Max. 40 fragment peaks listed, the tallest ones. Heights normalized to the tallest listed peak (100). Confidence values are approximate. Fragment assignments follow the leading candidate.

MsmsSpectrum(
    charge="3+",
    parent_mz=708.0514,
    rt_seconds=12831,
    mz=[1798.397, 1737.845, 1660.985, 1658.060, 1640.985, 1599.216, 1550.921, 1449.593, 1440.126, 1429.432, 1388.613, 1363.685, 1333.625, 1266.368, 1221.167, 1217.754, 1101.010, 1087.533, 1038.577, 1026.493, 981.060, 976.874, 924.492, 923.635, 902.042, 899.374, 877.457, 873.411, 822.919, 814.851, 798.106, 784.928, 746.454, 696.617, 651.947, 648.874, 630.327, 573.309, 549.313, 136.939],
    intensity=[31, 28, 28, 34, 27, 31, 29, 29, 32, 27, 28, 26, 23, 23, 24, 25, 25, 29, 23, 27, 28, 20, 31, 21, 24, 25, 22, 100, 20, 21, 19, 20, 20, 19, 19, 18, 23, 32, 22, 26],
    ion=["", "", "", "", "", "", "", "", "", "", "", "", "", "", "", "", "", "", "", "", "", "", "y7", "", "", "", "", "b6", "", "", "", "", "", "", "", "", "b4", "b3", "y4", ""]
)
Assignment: [TMT6plex]-DVEGQDVLLFIDNIFR (confidence 0.90)
PTMs: a TMT 6/10/11-plex tag on the N-terminus; Molecular formula: C94[13C]4H153N22[15N]O29; Error: +0.7 ppm; Matched intensity: 19%; Backbone bonds with an ion: 5 of 15; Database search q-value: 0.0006; Protein: ATP synthase subunit beta (MGAL_10B034457, A0A8B6H7T7); Residues: 321-336; Precursor neutral mass: 2121.132 Da; Stretches of unproven order: D1-E3, Q5-D6, V7-L9, F10-D12, N13-R16

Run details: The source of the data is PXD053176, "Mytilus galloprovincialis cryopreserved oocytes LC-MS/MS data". Derived from Mytilus galloprovincialis. The sample: material: oocytes; multiplexed conditions: seawater control, DMSO 1.5 M, ethylene glycol 1.5 M, each cryoprotectant with flash freezing or monitored slow freezing; fraction: 5. The peptides come from proteins digested with trypsin. The experiment used LTQ Orbitrap Elite as its mass spectrometer.